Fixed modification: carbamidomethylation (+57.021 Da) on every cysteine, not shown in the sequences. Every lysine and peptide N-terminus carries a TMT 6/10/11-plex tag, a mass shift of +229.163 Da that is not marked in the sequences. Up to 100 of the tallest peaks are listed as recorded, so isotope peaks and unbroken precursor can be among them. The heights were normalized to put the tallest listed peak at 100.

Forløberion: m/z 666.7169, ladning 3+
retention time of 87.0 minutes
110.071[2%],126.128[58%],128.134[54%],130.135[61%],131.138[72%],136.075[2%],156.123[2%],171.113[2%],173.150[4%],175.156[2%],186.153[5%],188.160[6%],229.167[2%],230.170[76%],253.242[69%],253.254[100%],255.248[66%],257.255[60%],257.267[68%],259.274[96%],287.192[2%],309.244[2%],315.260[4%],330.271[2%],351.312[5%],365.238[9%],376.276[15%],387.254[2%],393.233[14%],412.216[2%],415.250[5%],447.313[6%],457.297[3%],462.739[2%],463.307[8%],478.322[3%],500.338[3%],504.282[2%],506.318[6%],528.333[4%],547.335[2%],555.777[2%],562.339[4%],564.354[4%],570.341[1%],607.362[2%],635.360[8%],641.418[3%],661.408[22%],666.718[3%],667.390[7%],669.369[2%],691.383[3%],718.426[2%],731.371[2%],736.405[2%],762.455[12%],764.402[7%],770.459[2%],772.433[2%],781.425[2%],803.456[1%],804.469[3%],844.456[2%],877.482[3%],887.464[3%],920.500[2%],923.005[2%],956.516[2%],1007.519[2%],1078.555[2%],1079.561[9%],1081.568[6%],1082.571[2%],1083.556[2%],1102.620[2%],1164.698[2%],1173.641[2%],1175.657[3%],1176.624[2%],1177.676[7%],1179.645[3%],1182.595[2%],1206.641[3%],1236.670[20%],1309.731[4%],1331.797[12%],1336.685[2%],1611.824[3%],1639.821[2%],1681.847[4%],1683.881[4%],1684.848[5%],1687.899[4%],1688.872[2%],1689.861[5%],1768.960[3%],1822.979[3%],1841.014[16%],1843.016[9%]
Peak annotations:
| m/z | ion |
|---|---|
| 376.276 | y1 |
| 463.307 | y2 |
| 564.354 | y3 |
| 661.408 | y4 |
| 762.455 | y5 |
| 877.482 | y6 |
| 803.456 | y10^2 |
| 393.233 | b1 |
| 506.318 | b2 |
| 635.360 | b3 |
| 764.402 | b4 |
| 669.369 | b7^2 |
| 365.238 | a1 |
| 478.322 | a2 |
| 607.362 | a3 |
| 736.405 | a4 |
| 666.718 | prec^3 |
| 136.075 | Y immonium |
| 230.170 | cleaved tag |
| 126.128 | reporter |
| 128.134 | reporter |
| 130.135 | reporter |
| 131.138 | reporter |
Ranked matches:
- YLEEKDTPTSK, probability 99%
Modifications: only the fixed ones; Chemical formula: C81[13C]12H151N16[15N]3O28; Calculated mass: 1997.1290 Da; Error: -0.0 ppm; Backbone bonds with an ion: 10 of 10; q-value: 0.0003; Residues whose order the peaks leave open: none

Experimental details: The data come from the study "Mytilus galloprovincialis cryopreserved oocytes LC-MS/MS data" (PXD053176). Sample origin: Mytilus galloprovincialis. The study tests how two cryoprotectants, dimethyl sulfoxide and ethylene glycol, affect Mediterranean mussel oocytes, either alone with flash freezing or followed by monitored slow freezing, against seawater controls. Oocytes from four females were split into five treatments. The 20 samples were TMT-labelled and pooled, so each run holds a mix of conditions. The sample: material: oocytes; multiplexed conditions: seawater control, DMSO 1.5 M, ethylene glycol 1.5 M, each cryoprotectant with flash freezing or monitored slow freezing; fraction: 3. The sample was digested using trypsin. For these measurements the instrument was LTQ Orbitrap Elite.